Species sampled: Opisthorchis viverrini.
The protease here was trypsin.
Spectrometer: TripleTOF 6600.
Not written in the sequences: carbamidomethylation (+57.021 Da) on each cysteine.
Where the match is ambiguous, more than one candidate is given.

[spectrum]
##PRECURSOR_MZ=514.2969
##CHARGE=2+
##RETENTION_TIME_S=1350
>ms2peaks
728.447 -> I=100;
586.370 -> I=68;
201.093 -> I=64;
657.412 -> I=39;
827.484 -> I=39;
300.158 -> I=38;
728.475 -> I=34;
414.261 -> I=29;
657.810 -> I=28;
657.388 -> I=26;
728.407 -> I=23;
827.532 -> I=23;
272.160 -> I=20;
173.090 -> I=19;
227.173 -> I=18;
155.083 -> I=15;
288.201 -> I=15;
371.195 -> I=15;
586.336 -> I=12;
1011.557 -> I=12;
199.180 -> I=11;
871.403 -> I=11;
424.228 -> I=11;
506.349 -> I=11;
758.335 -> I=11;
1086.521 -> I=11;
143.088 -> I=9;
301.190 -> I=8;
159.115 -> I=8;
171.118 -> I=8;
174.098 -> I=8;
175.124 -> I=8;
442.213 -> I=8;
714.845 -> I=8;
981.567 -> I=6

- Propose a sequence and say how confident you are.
  AEVAAANILR
Probability correct: 0.99
Other possibilities: -

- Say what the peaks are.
  728.447: y7 | 586.370: y5 | 201.093: b2 | 657.412: y6 | 300.158: b3 | 414.261: y8++ | 827.532: y8 | 272.160: a3 | 173.090: a2 | 227.173: int. IL | 288.201: y2 | 371.195: b4 | 199.180: int. IL-CO | 424.228: b5-H2O | 171.118: int. VA | 175.124: y1

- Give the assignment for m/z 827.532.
  m/z 827.532 = y8; the last 8 residues (VAAANILR), charge 1+.

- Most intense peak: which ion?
  m/z 728.447 = y7; the last 7 residues (AAANILR), charge 1+.

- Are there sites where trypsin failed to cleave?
  Zero missed sites.

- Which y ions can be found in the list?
  y1, y2, y5, y6, y7 and y8.